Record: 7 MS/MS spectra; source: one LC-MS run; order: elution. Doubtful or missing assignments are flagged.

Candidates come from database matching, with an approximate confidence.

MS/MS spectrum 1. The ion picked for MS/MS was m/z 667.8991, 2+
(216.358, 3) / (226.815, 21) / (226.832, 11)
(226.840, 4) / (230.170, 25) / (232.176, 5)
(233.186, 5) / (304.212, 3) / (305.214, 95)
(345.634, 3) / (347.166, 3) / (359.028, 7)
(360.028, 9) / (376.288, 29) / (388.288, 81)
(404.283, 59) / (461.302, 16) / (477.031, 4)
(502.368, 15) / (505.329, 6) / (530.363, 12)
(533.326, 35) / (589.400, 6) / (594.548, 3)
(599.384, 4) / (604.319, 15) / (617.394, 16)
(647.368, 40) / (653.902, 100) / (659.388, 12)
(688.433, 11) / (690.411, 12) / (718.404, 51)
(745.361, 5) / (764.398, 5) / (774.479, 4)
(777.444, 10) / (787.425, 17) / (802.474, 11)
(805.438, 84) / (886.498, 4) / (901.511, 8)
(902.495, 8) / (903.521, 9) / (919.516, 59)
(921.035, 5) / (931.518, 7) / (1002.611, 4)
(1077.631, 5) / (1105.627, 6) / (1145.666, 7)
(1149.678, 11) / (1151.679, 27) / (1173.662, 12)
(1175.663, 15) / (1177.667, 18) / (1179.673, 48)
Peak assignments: -
Peptide call: not identified

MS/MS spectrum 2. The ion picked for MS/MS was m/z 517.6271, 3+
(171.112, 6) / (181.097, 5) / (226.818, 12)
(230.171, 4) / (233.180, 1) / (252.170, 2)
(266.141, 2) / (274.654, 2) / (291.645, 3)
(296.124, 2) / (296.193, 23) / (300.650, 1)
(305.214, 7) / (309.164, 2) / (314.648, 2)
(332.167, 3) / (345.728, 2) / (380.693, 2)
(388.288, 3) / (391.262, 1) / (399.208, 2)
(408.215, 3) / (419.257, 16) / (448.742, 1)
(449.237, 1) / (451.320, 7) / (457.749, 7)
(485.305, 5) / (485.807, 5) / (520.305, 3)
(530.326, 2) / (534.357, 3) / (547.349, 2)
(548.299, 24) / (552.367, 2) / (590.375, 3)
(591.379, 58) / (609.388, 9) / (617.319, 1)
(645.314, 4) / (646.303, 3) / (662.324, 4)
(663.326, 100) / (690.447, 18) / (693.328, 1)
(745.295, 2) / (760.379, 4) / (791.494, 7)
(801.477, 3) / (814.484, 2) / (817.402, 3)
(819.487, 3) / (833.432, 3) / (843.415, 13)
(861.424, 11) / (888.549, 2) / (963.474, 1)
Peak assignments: -
Peptide call: unknown

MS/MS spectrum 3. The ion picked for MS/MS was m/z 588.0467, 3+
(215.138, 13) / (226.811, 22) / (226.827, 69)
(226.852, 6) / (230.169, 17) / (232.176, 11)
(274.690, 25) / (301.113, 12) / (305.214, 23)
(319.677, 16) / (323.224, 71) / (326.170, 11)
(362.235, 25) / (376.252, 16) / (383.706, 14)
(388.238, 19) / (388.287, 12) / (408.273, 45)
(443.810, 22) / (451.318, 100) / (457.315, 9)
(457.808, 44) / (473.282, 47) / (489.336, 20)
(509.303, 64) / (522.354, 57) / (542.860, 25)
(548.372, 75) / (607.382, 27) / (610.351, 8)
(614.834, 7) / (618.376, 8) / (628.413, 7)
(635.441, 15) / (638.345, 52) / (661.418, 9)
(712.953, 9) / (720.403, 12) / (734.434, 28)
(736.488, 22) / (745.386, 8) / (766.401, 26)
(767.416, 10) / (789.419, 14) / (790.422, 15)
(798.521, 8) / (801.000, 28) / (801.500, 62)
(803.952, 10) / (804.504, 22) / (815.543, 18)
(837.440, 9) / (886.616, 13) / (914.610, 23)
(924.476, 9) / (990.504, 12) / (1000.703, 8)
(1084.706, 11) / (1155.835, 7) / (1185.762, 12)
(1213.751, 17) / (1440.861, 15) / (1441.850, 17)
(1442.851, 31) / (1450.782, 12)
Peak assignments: y1 451.318 | y2 548.372 | y2++ 274.690 | y4 734.434 | b3++ 323.224 | b5 815.543 | b5++ 408.273 | b6 914.610 | b6++ 457.808 | b8 1084.706 | b8++ 542.860 | b9 1213.751 | b9++ 607.382 | b3-NH3 628.413 | b5-NH3 798.521 | a6 886.616 | a9 1185.762 | whole tag 305.214
Peptide call: (+304.21)-RAIVAVIGEPK(+304.21) picked at isotope +1 [high]
Molecular formula: C68[13C]14H143N17[15N]4O20
Bonds covered: 7 of 10
Organism: Bdellovibrio bacteriovorus
Residues the ladder does not order: R1-I3, V4-A5

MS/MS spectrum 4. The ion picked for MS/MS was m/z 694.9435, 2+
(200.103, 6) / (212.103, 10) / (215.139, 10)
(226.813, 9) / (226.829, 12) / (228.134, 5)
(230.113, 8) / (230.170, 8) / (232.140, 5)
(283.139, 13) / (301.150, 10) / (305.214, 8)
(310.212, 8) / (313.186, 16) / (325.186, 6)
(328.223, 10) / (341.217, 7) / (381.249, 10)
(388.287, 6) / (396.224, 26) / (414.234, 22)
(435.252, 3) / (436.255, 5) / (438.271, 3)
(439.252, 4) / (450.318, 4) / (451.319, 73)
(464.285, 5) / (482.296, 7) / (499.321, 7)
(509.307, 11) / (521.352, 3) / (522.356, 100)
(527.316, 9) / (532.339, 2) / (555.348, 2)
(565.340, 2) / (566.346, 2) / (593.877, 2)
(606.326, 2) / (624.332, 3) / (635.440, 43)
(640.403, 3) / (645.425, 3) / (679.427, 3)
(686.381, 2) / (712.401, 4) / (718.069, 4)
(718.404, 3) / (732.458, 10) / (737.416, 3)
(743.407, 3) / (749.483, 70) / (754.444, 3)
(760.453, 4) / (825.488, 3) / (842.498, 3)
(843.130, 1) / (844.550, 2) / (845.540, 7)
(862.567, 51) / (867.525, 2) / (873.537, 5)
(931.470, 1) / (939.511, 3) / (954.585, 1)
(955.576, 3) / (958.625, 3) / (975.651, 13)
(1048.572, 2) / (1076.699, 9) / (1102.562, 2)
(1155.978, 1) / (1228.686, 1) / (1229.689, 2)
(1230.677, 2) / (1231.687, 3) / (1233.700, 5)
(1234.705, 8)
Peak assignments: y1 451.319 | y2 522.356 | y3 635.440 | y4 749.483 | y5 862.567 | y6 975.651 | y7 1076.699 | b3 313.186 | b4 414.234 | b5 527.316 | b6 640.403 | b7 754.444 | b8 867.525 | y4-NH3 732.458 | y5-NH3 845.540 | y6-NH3 958.625 | y8-H2O++ 593.877 | b4-H2O 396.224 | b5-H2O 509.307 | b7-NH3 737.416 | a5 499.321 | AQ internal 200.103 | QT-H2O internal 212.103 | TL internal 215.139 | LN internal 228.134 | QT internal 230.113 | AQT-H2O internal 283.139 | AQT internal 301.150 | TLL-H2O internal 310.212 | TLL internal 328.223 | LLN internal 341.217 | whole tag 305.214
Peptide call: IAQTLLNLAK(+304.21) [high]
Molecular formula: C57[13C]7H114N14[15N]2O17
Bonds covered: 7 of 9
Residues the ladder does not order: I1-Q3

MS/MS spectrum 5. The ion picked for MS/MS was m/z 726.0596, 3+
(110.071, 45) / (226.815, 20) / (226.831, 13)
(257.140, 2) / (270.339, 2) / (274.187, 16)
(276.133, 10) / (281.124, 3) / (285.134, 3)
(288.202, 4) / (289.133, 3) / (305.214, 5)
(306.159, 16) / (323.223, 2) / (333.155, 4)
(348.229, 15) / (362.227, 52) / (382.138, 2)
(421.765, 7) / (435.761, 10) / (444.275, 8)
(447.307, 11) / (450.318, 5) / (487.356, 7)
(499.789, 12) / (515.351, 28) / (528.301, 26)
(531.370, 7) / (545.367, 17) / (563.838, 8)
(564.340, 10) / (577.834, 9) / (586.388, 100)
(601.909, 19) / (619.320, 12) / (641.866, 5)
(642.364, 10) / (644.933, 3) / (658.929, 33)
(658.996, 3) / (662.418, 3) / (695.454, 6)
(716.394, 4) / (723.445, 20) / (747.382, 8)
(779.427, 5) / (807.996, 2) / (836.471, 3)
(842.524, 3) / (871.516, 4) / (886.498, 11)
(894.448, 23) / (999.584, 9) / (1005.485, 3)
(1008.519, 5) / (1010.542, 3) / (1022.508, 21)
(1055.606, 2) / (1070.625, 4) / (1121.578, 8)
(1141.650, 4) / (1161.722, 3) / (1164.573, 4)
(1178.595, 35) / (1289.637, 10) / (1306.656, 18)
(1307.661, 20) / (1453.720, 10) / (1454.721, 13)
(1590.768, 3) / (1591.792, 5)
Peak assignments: y2 306.159 | y5 619.320 | y6 747.382 | y7 894.448 | y8 1022.508 | y9 1121.578 | y10 1178.595 | y11 1306.656 | y12 1453.720 | y13 1590.768 | b2 515.351 | b3 586.388 | b4 723.445 | b4++ 362.227 | b5++ 435.761 | b6++ 499.789 | b7++ 528.301 | b8++ 577.834 | b9++ 641.866 | b11++ 779.427 | y2-NH3 289.133 | y8-NH3 1005.485 | y11-NH3 1289.637 | a2 487.356 | a4 695.454 | HF-CO internal 257.140 | FQ internal 276.133 | HF internal 285.134 | FQG internal 333.155 | immonium H 110.071 | whole tag 305.214 | y11 isotope 1307.661 | y12 isotope 1454.721
Peptide call: (+304.21)-PIAHFQGVQFQLAEMR [high]
Molecular formula: C93[13C]7H155N25[15N]2O25S
Bonds covered: 11 of 15
Organism: Bdellovibrio bacteriovorus
Residues the ladder does not order: P1-I2, L12-E14, M15-R16

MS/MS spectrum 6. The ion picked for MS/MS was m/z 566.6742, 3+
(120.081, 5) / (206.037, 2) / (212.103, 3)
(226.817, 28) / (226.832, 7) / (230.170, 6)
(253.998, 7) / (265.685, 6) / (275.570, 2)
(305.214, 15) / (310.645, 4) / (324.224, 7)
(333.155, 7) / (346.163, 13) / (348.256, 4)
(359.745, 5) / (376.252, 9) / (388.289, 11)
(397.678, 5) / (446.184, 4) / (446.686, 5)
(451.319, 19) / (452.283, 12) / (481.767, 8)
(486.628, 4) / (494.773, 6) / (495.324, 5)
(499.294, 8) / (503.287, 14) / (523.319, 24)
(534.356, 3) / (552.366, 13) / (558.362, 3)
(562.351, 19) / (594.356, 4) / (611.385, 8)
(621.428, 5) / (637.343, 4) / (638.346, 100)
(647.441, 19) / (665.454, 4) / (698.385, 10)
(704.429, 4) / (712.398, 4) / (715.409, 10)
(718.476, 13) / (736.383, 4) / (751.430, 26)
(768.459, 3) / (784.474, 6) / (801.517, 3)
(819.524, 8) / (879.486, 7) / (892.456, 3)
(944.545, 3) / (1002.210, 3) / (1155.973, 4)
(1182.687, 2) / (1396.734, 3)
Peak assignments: -
Peptide call: no peptide assigned

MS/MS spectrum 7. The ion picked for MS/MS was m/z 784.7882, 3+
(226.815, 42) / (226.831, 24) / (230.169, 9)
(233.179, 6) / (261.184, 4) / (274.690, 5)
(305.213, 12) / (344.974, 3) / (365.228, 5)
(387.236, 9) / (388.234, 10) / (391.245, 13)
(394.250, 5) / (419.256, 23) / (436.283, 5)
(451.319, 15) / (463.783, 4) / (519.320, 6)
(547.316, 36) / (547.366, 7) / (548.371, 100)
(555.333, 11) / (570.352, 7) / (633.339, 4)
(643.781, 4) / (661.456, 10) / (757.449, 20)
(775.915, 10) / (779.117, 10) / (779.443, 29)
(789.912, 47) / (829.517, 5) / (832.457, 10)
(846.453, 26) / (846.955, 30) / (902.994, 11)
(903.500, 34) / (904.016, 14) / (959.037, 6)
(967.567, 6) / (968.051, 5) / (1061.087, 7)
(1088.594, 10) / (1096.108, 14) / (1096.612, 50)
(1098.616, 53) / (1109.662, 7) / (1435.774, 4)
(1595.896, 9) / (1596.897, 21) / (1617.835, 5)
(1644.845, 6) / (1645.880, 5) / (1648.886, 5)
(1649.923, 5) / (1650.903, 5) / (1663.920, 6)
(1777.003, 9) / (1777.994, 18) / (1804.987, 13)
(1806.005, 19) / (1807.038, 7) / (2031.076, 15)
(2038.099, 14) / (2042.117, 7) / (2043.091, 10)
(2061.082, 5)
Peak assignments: -
Peptide call: unknown

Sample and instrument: Proteins were proteolysed with trypsin. Measurements were performed with Orbitrap Fusion Lumos as the instrument.